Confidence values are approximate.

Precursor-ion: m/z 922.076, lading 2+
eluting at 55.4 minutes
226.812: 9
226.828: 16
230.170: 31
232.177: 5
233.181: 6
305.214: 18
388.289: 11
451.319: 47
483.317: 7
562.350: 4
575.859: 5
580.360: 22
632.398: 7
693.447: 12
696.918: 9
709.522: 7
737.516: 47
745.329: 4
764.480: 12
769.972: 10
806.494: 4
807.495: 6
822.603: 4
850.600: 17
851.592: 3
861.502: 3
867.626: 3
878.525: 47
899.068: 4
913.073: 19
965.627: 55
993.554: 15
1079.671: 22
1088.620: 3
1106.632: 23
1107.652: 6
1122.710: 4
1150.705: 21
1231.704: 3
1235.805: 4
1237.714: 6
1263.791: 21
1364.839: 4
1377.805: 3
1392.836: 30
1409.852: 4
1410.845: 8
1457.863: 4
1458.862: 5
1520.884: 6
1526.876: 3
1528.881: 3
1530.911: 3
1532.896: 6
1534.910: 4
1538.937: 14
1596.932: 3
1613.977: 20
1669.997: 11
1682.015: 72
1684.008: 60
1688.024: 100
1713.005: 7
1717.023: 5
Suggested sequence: (+304.21)-K(+304.21)IDNALEK(+304.21) (almost certain)
PTMs: a TMTpro tag on the N-terminus, a TMTpro tag on K1 and a TMTpro tag on K8; Monoisotopic mass: 1842.1396 Da; Source protein: Small ribosomal subunit protein uS19 (rpsS, Q6MJ18); Position in protein: 18-25; Measured neutral mass: 1842.137 Da; Order not shown by the fragments: none
Matched peaks:
tag ion: 305.214
y1: 451.319
y2-H2O: 562.350
b5^2: 575.859
y2: 580.360
b6^2: 632.398
y3: 693.447
b7^2: 696.918
a1: 709.522
b1: 737.516
y4: 764.480
a2: 822.603
b2: 850.600
y5-NH3: 861.502
y5: 878.525
precursor-H2O^2: 913.073
b3: 965.627
y6: 993.554
b4: 1079.671
y7-H2O: 1088.620
y7: 1106.632
a5: 1122.710
b5: 1150.705
b6: 1263.791
a7: 1364.839
b7: 1392.836

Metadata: The biological source of the sample is Bdellovibrio bacteriovorus HD100. Sample details: strain: HD100 and K-12 MG1655; material: cell pellet; genotype: wild type; medium: Ca/HEPES buffer. Peptides were produced with trypsin as the protease. Acquisition was done on Orbitrap Fusion Lumos.